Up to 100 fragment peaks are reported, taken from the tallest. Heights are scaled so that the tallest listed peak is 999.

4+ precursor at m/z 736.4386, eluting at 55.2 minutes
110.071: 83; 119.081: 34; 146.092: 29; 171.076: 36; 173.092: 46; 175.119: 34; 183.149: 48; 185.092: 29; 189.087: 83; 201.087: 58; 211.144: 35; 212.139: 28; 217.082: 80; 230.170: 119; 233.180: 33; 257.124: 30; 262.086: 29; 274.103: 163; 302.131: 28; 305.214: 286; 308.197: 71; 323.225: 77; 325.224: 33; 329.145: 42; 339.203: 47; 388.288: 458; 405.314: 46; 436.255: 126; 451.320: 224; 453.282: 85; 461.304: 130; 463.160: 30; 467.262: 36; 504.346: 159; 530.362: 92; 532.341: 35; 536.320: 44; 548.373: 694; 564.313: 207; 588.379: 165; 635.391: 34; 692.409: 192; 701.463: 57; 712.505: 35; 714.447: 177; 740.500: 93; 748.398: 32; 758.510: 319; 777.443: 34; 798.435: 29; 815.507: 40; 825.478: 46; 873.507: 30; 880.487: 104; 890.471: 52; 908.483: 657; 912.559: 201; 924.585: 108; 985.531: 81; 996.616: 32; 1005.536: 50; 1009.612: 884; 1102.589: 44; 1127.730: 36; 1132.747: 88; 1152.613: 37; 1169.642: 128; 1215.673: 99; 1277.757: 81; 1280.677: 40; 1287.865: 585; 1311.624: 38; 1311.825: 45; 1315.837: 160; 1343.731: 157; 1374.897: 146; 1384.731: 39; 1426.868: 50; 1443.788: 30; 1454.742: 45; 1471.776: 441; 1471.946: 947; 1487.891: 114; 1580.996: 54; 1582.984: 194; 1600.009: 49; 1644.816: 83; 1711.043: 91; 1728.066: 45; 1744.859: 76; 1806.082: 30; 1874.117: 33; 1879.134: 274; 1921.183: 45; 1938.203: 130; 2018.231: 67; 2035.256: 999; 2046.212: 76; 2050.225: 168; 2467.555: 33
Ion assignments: 2035.256 y13; 1471.946 y8; 1009.612 y13-NH3²⁺; 548.373 y2; 908.483 b6; 1287.865 y6; 758.510 y4; 305.214 cleaved tag; 451.320 y1; 564.313 int PPLQQ; 912.559 y11-NH3²⁺; 1582.984 y9-NH3; 692.409 int GMAK[TMTpro]; 714.447 int PSPK[TMTpro]; 274.103 b3; 504.346 int AK[TMTpro]; 1343.731 b10; 1374.897 y7; 1938.203 y12; 436.255 int PPLQ; 924.585 int PSPK[TMTpro]PI; 880.487 a6; 1215.673 b9; 740.500 y4-H2O; 530.362 y2-H2O; 1711.043 y10-NH3; 189.087 a2; 217.082 b2; 308.197 int PPL; 2018.231 y13-NH3; 890.471 b6-H2O; 1005.536 b7; 1600.009 y9; 183.149 int PL-CO; 339.203 int PLQ; 1728.066 y10; 1921.183 y12-NH3; 1102.589 b8; 467.262 int PLQQ; 211.144 int PL; 635.391 int MAK[TMTpro]; 2467.555 y14; 257.124 int QQ; 185.092 int PS
Possible peptides:
* SEGMAK[TMTpro]PPLQQPSPK[TMTpro]PIPK[TMTpro] (secure)
Modifications: a TMTpro tag on K6, a TMTpro tag on K15 and a TMTpro tag on K19 | Chemical formula: C115[13C]21H227N27[15N]6O35S | Intensity explained: 68% | Bond coverage: 14 of 18 | Protein match: Protein piccolo (Pclo, Q9JKS6) | Protein positions: 199-217 | Neutral mass: 2941.725 Da

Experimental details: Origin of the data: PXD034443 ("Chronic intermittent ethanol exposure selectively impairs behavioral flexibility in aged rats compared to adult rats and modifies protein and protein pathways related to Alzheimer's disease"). Sample from Rattus norvegicus. Recorded for this sample: material: hippocampus; time: young adult (8 weeks old at start); tmt mix: ethanol gavage and water gavage rats; fraction: 10. enzyme=trypsin. Note that the instrument was Q Exactive HF.